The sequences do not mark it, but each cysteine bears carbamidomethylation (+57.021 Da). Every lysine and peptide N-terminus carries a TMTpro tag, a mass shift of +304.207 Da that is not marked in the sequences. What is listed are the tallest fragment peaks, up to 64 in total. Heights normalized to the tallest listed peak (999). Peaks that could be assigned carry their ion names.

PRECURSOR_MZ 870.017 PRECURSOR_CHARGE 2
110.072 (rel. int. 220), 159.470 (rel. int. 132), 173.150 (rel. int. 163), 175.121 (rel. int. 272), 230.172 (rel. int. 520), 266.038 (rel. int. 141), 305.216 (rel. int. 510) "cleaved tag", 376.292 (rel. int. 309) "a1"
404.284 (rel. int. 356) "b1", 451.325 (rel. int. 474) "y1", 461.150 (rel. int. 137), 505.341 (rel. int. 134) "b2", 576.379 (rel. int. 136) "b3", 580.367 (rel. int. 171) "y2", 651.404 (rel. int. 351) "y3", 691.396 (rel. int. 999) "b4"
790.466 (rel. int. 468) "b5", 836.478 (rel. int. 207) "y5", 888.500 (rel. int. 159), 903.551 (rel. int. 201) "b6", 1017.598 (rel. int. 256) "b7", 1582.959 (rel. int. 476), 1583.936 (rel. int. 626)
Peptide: VTADVINAAEK
Reliability: 99%
Not ruled out: nothing close
Mods: only the fixed ones
Intensity explained: 62%
Bonds covered: 10 of 10
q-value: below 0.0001
Protein match: D-3-phosphoglycerate dehydrogenase (Phgdh, Q61753)
Organism: Mus musculus
Measured neutral mass: 1738.019 Da

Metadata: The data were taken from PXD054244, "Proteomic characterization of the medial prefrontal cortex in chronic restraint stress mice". The sample was sourced from Mus musculus. Conditions of this sample: material: medial prefrontal cortex. The protease here was trypsin. Instrument of acquisition: Orbitrap Fusion Lumos.